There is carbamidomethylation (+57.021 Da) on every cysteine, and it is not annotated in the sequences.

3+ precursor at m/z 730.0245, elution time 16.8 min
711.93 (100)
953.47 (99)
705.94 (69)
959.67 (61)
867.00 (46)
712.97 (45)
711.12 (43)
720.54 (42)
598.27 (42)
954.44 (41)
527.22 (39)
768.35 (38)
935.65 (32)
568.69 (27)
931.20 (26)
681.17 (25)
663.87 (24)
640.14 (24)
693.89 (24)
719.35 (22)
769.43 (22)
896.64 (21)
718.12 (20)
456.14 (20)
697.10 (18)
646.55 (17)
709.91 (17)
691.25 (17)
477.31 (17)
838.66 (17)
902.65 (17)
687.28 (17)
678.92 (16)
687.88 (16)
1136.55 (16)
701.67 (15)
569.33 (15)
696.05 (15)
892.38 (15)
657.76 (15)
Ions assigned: 527.22 y(5), 598.27 y(6) +A, 768.35 y(8) +GL, 953.47 y(11) +GGA, 477.31 y(11)++, 719.35 y(16)++, 838.66 y(18)++ +HT, 902.65 y(20)++ +AG, 931.20 y(21)++ +G, 959.67 y(22)++ +G, 640.14 y(22)+++, 663.87 y(23)+++ +A, 1136.55 b(14), 568.69 b(14)++, 935.65 b(23)++, 456.14 y(4) or b(7), 711.12 b(18)++ or y(25)+++, 867.00 y(19)++ or b(22)++, 769.43 y(8) isotope, 954.44 y(11) isotope
Leading candidate: GAAAGGAGHTEGQAVGGAGLAAHGSR 99%
Formula: C88H142N34O32
Monoisotopic mass: 2187.0529 Da
Precursor mass error: -0.6 ppm
Share of listed intensity explained: 56%
Backbone bonds with an ion: 12 of 25
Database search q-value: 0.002
Precursor neutral mass: 2187.052 Da
Termini: one end was not made by the enzyme
Order not fixed by the main ion series: G1-A3, A7-G8, H9-T10, E11-A14, G16-A18, G19-L20, A22-H23, G24-R26

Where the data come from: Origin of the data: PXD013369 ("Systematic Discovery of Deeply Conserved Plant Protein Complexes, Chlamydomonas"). Sample organism: Chlamydomonas reinhardtii. Sample conditions: run type: fraction series; material: whole cells; fraction: 50. Protease for the digest: trypsin. MS2 fragmentation method: CID. MS2 resolution: low (0.5 m/z tolerance).